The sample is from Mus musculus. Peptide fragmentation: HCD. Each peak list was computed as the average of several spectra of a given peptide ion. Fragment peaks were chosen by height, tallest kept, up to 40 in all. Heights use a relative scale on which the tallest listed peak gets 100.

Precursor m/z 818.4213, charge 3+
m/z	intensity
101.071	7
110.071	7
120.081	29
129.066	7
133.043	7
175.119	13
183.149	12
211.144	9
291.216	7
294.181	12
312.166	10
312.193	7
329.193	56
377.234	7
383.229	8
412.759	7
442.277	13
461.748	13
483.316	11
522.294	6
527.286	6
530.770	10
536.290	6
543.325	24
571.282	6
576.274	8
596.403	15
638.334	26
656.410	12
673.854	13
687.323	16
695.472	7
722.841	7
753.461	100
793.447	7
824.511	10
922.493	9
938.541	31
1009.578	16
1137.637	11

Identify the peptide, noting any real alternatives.
(itraq4)-RIS(ph)IVESC(cam)FGAAGQPLTIPGR (99%)

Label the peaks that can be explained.
immonium Q 101.071; immonium F 120.081; internal GA 129.066; immonium C(cam) 133.043; y(1) 175.119; internal PL-CO 183.149; internal PL 211.144; internal PLT-H2O 294.181; y(3)-NH3 312.166; internal PLT 312.193; y(3) 329.193; y(7)^2+ 377.234; b(6)-H3PO4^2+ 412.759; y(4) 442.277; b(6)^2+ 461.748; b(3)-H3PO4 483.316; b(8)-H3PO4^2+ 536.290; y(5) 543.325; b(8)-H2O^2+ 576.274; b(4)-H3PO4 596.403; b(10)-H3PO4^2+ 638.334; y(6) 656.410; b(11)-H3PO4^2+ 673.854; b(10)^2+ 687.323; b(5)-H3PO4 695.472; b(11)^2+ 722.841; y(7) 753.461; b(5) 793.447; b(6)-H3PO4 824.511; b(6) 922.493; y(9) 938.541; y(10) 1009.578; y(12) 1137.637